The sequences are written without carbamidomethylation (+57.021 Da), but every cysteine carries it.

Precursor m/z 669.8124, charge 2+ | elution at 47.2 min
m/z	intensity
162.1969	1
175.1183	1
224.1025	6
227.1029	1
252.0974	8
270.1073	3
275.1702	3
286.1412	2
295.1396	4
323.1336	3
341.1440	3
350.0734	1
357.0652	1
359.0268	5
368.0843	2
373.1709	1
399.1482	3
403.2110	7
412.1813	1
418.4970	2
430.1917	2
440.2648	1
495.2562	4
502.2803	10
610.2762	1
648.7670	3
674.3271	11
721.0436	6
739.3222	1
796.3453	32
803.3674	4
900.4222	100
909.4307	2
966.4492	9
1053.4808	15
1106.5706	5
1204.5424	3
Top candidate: GDISGIGEDGYGAK [99%]
PTMs: none | Monoisotopic mass: 1337.6099 Da | Precursor mass error: +0.2 ppm | Share of listed intensity explained: 28% | Cleavages seen: 8 of 13 | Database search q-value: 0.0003 | From protein: Disks large homolog 2 isoform X4 (dlg2, A0A6P6Q7Q1) | Order taken from the database: G1-I3, G10-Y11, G12-K14
Interpreted peaks: 275.1702 -> y3 | 286.1412 -> b3 | 373.1709 -> b4 | 412.1813 -> b5-H2O | 430.1917 -> b5 | 495.2562 -> y5 | 610.2762 -> y6 | 739.3222 -> y7 | 796.3453 -> y8 | 909.4307 -> y9 | 966.4492 -> y10 | 1053.4808 -> y11

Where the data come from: The sample was prepared from Carassius carassius. Recorded for this sample: material: brain; extract: phosphopeptides (TiO2 enrichment). The digest was prepared with trypsin. The instrument was Q Exactive.